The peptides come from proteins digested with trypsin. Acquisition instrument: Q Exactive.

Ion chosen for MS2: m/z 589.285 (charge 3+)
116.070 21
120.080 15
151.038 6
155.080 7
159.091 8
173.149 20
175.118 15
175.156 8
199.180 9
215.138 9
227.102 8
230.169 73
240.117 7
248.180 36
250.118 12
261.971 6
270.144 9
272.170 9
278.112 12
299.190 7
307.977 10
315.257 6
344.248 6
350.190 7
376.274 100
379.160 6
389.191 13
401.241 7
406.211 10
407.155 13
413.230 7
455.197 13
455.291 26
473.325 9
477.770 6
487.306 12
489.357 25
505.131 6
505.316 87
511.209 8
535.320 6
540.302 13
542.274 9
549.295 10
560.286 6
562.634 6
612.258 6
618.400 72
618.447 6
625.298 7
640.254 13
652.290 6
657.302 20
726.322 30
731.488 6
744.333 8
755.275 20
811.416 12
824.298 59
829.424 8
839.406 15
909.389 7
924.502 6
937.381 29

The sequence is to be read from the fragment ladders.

Precursor (3+) at m/z 589.285: neutral mass 1764.833 Da.

Take water plus a proton (19.018) as the start and read the y series from the C-terminus:
y1 376.274: +357.256 = K(+229.16)
y2 505.316: +129.042 = E
y3 618.400: +113.084 = L/I
y4 731.488: +113.088 = L/I
What is left from the last y ion to MH+: 1034.35 = unidentified residues

Starting from a proton (1.007), the b series reads from the N-terminus:
b 511.209: +510.202 = unidentified residues
b 640.254: +129.045 = E
b 755.275: +115.021 = D

The complement of y 731.488 lies 280.08 from b 755.275: unidentified residues

That gives {510.202}ED{280.08}LLEK[+229.1629]; these steps do not settle the rest. Mass does not tell L from I, so L stands for either.

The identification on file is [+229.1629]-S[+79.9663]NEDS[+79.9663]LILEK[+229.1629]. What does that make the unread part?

Gap 510.202 -> [+229.1629]-S[+79.9663]N (510.204)
Gap 280.08 -> S[+79.9663]L (280.082)
Its calculated mass is 1764.835 Da, and the precursor gives 1764.833.

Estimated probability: 99%
Fragment annotation:
- 230.169: whole tag
- 376.274: y1
- 413.230: b2-H3PO4
- 487.306: y2-H2O
- 505.316: y2
- 511.209: b2
- 542.274: b3-H3PO4
- 612.258: a3
- 618.400: y3
- 640.254: b3
- 657.302: b4-H3PO4
- 731.488: y4
- 755.275: b4
- 824.298: b5-H3PO4
- 937.381: b6-H3PO4